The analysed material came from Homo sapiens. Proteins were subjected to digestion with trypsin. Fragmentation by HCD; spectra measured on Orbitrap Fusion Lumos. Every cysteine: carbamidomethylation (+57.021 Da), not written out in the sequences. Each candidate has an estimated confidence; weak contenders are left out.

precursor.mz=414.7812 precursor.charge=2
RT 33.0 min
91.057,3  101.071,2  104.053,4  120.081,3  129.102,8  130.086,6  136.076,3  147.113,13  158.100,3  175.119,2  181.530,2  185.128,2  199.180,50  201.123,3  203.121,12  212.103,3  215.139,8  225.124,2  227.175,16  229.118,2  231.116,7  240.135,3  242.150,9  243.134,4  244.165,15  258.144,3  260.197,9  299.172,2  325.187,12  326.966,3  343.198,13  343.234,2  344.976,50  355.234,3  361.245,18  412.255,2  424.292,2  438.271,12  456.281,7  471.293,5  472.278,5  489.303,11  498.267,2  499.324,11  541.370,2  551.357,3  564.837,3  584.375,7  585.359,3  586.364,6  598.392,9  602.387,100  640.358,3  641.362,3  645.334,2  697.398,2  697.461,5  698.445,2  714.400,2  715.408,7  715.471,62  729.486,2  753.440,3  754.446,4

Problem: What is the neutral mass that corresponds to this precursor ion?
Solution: It comes to 827.548 Da, via (m/z − 1.00728) × 2.

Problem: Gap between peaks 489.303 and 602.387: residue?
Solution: Difference 113.084, in line with leucine or isoleucine (L/I) (residue mass 113.084).

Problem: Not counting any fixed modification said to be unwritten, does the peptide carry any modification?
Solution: Nope.

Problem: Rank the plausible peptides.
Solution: ILLQTIK
ID confidence: high
Other candidates: n/a

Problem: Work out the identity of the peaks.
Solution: 101.071 is imm Q; 129.102 is y1-H2O; 130.086 is y1-NH3; 147.113 is y1; 199.180 is a2; 215.139 is TI internal; 227.175 is b2; 242.150 is LQ internal; 260.197 is y2; 325.187 is LQT-H2O internal; 343.198 is LQT internal; 343.234 is y3-H2O; 355.234 is LLQ internal; 361.245 is y3; 456.281 is LLQT internal; 471.293 is y4-H2O; 472.278 is y4-NH3; 489.303 is y4; 551.357 is b5-H2O; 584.375 is y5-H2O; 585.359 is y5-NH3; 602.387 is y5; 697.461 is y6-H2O; 698.445 is y6-NH3; 715.471 is y6